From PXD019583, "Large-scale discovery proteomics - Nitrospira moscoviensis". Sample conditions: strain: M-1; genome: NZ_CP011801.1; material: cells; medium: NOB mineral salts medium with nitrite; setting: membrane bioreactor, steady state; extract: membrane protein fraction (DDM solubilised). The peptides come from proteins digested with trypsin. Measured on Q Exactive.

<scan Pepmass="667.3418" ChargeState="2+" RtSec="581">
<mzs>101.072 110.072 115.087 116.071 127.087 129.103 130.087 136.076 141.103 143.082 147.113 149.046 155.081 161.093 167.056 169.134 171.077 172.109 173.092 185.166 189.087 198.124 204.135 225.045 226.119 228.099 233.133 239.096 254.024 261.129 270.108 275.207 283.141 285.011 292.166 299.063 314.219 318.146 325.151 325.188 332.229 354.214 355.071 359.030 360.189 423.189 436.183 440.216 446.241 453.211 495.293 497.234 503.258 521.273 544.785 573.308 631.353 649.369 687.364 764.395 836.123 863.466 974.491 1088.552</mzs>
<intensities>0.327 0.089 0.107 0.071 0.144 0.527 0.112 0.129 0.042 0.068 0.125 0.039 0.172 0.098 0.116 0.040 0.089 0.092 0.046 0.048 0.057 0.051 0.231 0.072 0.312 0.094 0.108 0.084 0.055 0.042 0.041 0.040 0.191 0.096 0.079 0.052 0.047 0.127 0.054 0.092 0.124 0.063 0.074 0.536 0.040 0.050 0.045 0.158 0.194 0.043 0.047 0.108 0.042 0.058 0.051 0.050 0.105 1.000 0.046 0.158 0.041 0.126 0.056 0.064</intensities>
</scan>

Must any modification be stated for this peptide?
Modifications to report: none.

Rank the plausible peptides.
STGPQVDPGYKGK
ID confidence: high, 99%

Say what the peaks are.
m/z 101.07: immonium Q
m/z 129.10: y1-H2O
m/z 130.09: y1-NH3
m/z 136.08: immonium Y
m/z 147.11: y1
m/z 161.09: a2
m/z 171.08: b2-H2O
m/z 189.09: b2
m/z 204.14: y2
m/z 228.10: b3-H2O
m/z 270.11: internal DPG
m/z 283.14: internal GPQ
m/z 314.22: y3-H2O
m/z 318.15: internal PGY
m/z 325.15: b4-H2O
m/z 325.19: y6++
m/z 332.23: y3
m/z 440.22: internal PQVD
m/z 446.24: internal PGYK
m/z 453.21: b5-H2O
m/z 495.29: y4
m/z 649.37: y6
m/z 764.40: y7
m/z 863.47: y8
m/z 974.49: y9-NH3

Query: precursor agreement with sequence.
Calculated m/z 667.3410 implies an error of +1.2 ppm.

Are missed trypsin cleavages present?
Missed cleavages: 1; C-terminal to K11.

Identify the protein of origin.
Putative dCTP deaminase (NITMOv2_3786, A0A0K2GHR9), residues 101 to 113.

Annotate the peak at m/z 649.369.
m/z 649.369, ion y6, the last 6 residues (PGYKGK), charge 1+.